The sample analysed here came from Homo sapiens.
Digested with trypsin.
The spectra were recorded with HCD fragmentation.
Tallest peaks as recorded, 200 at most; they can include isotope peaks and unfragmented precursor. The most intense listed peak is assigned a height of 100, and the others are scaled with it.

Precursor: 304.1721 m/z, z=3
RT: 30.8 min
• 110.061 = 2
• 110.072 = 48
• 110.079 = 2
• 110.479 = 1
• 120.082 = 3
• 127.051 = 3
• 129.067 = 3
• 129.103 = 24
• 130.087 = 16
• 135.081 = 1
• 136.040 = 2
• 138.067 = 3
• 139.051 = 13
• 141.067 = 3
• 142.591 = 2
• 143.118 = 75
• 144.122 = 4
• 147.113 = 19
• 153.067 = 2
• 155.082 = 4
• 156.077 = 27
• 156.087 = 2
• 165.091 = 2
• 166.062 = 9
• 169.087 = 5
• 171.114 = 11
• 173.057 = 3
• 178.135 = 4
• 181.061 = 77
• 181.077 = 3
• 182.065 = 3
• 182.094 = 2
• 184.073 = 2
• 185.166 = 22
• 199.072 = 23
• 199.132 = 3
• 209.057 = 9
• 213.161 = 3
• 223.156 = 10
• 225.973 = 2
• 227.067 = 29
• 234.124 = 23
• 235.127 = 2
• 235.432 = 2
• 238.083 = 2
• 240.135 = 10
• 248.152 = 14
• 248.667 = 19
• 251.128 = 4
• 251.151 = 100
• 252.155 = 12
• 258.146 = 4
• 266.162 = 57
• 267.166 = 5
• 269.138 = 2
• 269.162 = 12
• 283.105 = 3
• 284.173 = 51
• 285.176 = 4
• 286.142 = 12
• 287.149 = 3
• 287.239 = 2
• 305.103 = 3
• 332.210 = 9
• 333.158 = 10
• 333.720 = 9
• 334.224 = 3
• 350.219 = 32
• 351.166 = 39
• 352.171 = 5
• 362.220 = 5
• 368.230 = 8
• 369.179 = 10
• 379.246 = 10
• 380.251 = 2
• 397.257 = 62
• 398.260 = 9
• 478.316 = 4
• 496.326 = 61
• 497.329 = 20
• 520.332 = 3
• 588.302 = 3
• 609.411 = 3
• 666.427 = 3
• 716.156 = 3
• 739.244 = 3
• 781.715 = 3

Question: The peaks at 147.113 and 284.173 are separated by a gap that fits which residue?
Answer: The gap comes to 137.060. The residue that fits is histidine (H), residue mass 137.059.

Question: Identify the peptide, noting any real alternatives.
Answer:
  EDGLVLHK (99%)

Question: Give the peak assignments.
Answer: [(397.257, "y3"), (496.326, "y4"), (266.162, "y2-H2O"), (284.173, "y2"), (110.072, "imm H"), (350.219, "internal VLH"), (227.067, "b2-H2O"), (129.103, "y1-H2O"), (497.329, "y4 isotope"), (147.113, "y1"), (248.667, "y4 2+"), (130.087, "y1-NH3"), (286.142, "internal DGL"), (379.246, "y3-H2O"), (398.260, "y3 isotope"), (333.720, "y6 2+"), (267.166, "y2-H2O isotope"), (478.316, "y4-H2O"), (285.176, "y2 isotope"), (666.427, "y6"), (609.411, "y5"), (199.132, "y3 2+"), (334.224, "y6 2+ isotope"), (380.251, "y3-H2O isotope"), (142.591, "y2 2+")]

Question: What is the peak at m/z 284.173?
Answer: It is y2 at m/z 284.173: the last 2 residues (HK), charge 1+.

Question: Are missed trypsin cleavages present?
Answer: The peptide contains none.

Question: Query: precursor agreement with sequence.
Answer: Since the calculated m/z is 304.1713, the error works out to +2.7 ppm.

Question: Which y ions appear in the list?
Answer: y1, y2, y3, y4, y5 and y6.